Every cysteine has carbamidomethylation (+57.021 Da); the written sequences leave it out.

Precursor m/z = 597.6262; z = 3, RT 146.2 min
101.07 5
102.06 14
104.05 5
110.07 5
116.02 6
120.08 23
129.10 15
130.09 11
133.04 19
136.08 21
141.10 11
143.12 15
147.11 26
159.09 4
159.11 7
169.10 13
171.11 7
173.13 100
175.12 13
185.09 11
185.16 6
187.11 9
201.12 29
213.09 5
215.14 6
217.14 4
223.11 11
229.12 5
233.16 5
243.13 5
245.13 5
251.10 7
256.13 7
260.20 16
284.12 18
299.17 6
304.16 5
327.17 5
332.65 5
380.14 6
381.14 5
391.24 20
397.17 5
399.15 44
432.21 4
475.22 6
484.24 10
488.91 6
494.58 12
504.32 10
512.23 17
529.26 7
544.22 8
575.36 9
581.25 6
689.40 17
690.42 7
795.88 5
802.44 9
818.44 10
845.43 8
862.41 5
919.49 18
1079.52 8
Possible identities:
- SLPADDLCTENAIMLK (0.99)
PTMs: only the fixed ones
Theoretical neutral mass: 1789.8590 Da
Precursor error: -1.3 ppm
Intensity explained: 57%
Bonds covered: 11 of 15
Order not shown by the fragments: S1-L2, P3-D5, D6-L7
Peak annotations:
ion	m/z
imm(E)	102.06
imm(M)	104.05
y1-H2O+	129.10
y1-NH3+	130.09
imm(C(cam))	133.04
y1+	147.11
a2+	173.13
b2+	201.12
y2+	260.20
int PAD	284.12
int NAI	299.17
y3+	391.24
int PADD	399.15
b5+	484.24
y4+	504.32
int PADDL	512.23
y5+	575.36
b6-H2O+	581.25
y6+	689.40
y14++	795.88
y7+	818.44
y8+	919.49
y9+	1079.52

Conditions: Source organism: Homo sapiens. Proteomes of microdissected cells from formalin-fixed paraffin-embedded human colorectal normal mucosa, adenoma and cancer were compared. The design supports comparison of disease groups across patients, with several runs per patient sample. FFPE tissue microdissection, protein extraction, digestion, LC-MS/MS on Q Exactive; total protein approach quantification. Recorded for this sample: material: colorectal tissue, microdissected cells (FFPE); clinical group: adenoma. The technique used to fragment the peptides was HCD.